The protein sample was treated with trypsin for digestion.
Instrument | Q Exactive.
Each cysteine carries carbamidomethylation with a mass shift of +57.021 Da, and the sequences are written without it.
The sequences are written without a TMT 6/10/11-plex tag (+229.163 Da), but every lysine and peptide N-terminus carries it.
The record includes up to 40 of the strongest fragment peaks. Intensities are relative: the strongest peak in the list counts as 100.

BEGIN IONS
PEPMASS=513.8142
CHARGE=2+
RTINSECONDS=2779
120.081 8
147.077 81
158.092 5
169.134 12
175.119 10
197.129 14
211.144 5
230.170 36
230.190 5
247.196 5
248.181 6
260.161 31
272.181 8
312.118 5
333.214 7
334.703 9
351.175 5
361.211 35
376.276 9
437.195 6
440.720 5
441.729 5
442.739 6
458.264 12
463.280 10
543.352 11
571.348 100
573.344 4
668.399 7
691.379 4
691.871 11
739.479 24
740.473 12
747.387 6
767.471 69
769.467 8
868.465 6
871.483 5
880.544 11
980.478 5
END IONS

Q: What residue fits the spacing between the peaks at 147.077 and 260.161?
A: Difference 113.084, in line with leucine or isoleucine (L/I) (residue mass 113.084).

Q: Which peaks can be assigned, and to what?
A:
mz,ion
147.08,y1
260.16,y2
361.21,b1
458.26,b2
571.35,b3
668.40,b4
767.47,b5
333.21,a1
543.35,a3
739.48,a5
169.13,internal PV-CO
197.13,internal PV
211.14,internal PI
230.17,whole tag

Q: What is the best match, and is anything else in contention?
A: MPIPVIQ
ID confidence: 0.98

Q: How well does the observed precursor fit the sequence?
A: Against the calculated m/z of 513.8146, the error is -0.8 ppm.

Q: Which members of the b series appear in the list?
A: b1, b2, b3, b4 and b5.